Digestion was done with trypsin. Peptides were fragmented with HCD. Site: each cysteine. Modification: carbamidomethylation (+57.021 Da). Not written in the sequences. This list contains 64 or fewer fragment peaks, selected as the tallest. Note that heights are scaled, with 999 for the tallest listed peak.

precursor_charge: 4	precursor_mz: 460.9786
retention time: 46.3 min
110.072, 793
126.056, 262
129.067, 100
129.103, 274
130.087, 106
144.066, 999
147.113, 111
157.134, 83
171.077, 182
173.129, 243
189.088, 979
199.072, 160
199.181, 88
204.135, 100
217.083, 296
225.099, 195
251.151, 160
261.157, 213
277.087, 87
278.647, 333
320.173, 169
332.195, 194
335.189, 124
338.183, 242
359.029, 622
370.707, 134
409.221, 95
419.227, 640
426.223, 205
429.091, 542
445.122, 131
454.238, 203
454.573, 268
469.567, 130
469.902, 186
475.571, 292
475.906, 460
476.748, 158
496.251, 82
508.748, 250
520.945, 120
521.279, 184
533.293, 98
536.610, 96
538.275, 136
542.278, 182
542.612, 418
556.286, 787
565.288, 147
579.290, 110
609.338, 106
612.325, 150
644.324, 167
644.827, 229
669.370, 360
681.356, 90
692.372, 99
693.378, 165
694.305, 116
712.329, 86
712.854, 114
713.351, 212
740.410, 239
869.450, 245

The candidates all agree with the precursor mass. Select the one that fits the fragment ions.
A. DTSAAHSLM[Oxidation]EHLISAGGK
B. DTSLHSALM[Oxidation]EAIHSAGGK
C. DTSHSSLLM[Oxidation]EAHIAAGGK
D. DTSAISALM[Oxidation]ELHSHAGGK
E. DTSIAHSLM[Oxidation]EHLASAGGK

B, that is, DTSLHSALM[Oxidation]EAIHSAGGK. Series b and y, matched ions: 7 for A, 20 for B, 6 for C, 8 for D and 15 for E.

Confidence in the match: very strong
Explained peaks: 110.07 [imm. H]; 129.07 [internal AG]; 129.10 [y1-H2O+]; 130.09 [y1-NH3+]; 147.11 [y1+]; 189.09 [a2+]; 199.07 [b2-H2O+]; 204.14 [y2+]; 217.08 [b2+]; 225.10 [internal HS]; 251.15 [internal LH]; 261.16 [y3+]; 277.09 [internal M[Oxidation]E]; 278.65 [y6++]; 320.17 [internal SLH-H2O]; 332.20 [y4+]; 335.19 [y7++]; 338.18 [internal SLH]; 370.71 [y8++]; 409.22 [internal LHSA]; 419.23 [y5+]; 426.22 [y9-H2O++]; 475.57 [y14+++]; 475.91 [y14+++ M+1]; 476.75 [y10-CH4SO++]; 508.75 [y10++]; 533.29 [y11-CH4SO++]; 538.28 [y6-H2O+]; 542.28 [y16+++]; 556.29 [y6+]; 565.29 [y11++]; 612.33 [y13-CH4SO++]; 644.32 [y13++]; 644.83 [y13++ M+1]; 669.37 [y7+]; 712.33 [b7+]; 712.85 [y14++]; 740.41 [y8+]; 869.45 [y9+]